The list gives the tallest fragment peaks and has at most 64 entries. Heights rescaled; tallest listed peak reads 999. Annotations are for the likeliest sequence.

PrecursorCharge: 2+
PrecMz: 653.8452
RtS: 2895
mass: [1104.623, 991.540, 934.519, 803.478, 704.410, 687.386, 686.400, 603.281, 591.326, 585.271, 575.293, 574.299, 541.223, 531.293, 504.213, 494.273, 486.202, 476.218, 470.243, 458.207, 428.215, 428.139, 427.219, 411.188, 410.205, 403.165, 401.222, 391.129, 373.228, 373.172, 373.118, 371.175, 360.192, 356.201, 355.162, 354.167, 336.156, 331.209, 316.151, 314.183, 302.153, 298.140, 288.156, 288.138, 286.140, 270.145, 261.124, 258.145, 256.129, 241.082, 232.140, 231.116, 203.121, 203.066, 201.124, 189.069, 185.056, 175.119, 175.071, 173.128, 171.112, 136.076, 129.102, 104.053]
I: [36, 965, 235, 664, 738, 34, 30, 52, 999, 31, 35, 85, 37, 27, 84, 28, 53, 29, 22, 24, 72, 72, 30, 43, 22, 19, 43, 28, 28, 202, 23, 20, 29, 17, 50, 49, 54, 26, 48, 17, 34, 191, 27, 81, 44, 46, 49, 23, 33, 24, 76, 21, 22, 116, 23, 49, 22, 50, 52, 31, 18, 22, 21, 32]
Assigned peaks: 175.119 -> y1+; 232.140 -> y2+; 331.209 -> y3+; 494.273 -> y4+; 591.326 -> y5+; 704.410 -> y6+; 803.478 -> y7+; 934.519 -> y8+; 991.540 -> y9+; 1104.623 -> y10+; 203.066 -> b2+; 316.151 -> b3+; 373.172 -> b4+; 504.213 -> b5+; 603.281 -> b6+; 314.183 -> y3-NH3+; 574.299 -> y5-NH3+; 687.386 -> y6-NH3+; 185.056 -> b2-H2O+; 298.140 -> b3-H2O+; 355.162 -> b4-H2O+; 486.202 -> b5-H2O+; 585.271 -> b6-H2O+; 175.071 -> a2+; 288.156 -> a3+; 476.218 -> a5+; 171.112 -> IG internal; 173.128 -> SI-CO internal; 189.069 -> GM internal; 201.124 -> SI internal; 203.121 -> MV-CO internal; 231.116 -> MV internal; 258.145 -> SIG internal; 261.124 -> PY internal; 288.138 -> GMV internal; 302.153 -> IGM internal; 360.192 -> PYV internal; 401.222 -> IGMV internal; 104.053 -> imm(M); 136.076 -> imm(Y)
Shortlist: {"DSIGMVLPYVGR": 0.99}
Modified residues: none
Elemental formula: C58H95N15O17S
Theoretical neutral mass: 1305.6751 Da
Precursor error: +0.6 ppm
Bond coverage: 10 of 11
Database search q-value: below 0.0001

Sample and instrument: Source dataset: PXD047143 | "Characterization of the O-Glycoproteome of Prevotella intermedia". Species of origin: Prevotella intermedia ATCC 25611 = DSM 20706. The sample: strain: ATCC 25611. Proteins were proteolysed with trypsin. For these measurements the instrument was Orbitrap Fusion Lumos.